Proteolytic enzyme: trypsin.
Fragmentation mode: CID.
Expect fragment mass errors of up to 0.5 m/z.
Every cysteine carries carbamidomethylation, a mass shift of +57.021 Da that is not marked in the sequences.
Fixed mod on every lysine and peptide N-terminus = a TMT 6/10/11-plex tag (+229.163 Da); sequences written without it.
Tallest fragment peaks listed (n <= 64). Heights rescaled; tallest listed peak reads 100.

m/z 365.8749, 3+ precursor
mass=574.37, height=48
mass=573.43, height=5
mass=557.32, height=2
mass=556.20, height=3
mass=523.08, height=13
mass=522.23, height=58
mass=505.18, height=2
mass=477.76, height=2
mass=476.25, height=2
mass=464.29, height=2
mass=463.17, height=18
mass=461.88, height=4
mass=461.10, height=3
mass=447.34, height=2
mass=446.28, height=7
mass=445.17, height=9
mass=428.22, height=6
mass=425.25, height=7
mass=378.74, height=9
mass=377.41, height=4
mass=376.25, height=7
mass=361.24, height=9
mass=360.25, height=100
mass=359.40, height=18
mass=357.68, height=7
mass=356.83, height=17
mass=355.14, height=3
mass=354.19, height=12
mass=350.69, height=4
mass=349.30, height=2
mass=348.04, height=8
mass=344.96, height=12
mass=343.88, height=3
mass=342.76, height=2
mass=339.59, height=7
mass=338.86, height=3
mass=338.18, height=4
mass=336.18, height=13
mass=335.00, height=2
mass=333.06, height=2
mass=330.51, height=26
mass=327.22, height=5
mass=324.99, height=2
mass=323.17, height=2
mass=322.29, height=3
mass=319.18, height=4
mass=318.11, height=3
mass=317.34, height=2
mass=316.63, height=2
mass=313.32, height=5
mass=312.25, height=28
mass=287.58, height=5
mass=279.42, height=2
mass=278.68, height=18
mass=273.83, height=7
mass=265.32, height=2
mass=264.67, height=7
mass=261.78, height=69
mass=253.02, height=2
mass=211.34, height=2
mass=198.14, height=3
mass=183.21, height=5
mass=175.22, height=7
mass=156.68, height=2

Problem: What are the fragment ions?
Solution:
360.25 parent-H2O+++
261.78 y4++
522.23 y4
574.37 b3
312.25 y2
359.40 b1
336.18 b4++
523.08 y4 isotope
425.25 y3
175.22 y1

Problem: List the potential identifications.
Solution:
1. ESQPIHR: 99%

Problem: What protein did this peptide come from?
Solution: Signal-induced proliferation-associated 1-like protein 2 (Sipa1l2, Q80TE4), residues 464 to 470.

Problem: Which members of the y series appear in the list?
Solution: y1, y2, y3 and y4.

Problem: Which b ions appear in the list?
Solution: b1, b3 and b4.

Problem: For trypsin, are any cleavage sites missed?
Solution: Zero missed sites.